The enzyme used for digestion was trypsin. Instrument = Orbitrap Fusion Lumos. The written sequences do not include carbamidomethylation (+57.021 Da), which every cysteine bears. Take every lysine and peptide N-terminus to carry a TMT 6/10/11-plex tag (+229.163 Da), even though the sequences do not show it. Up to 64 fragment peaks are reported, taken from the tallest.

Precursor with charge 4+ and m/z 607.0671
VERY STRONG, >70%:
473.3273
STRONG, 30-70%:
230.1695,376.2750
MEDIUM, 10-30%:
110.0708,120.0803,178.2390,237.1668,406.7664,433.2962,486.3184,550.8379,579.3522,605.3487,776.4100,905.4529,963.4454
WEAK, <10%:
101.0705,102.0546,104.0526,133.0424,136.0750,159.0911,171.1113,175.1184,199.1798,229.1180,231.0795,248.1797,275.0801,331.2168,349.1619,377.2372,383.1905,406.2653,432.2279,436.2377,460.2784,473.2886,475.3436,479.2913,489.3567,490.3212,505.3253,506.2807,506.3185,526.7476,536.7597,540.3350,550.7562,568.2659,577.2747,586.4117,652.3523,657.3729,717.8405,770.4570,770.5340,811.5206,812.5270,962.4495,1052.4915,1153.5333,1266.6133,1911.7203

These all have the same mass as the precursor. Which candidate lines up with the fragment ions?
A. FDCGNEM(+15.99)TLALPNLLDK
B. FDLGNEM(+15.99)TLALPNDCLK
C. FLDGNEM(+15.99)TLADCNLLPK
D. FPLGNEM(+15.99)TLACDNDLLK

C: FLDGNEM(+15.99)TLADCNLLPK.

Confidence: 99%
Assigned peaks: y1 at 376.2750 | y2 at 473.3273 | y2²⁺ at 237.1668 | y3 at 586.4117 | b1 at 377.2372 | b2 at 490.3212 | b3 at 605.3487 | b5 at 776.4100 | b6 at 905.4529 | b7 at 1052.4915 | b8 at 1153.5333 | b9 at 1266.6133 | int LD at 229.1180 | int CN at 275.0801 | imm(E) at 102.0546 | imm(M) at 104.0526 | imm(F) at 120.0803 | imm(C(cam)) at 133.0424 | tag ion at 230.1695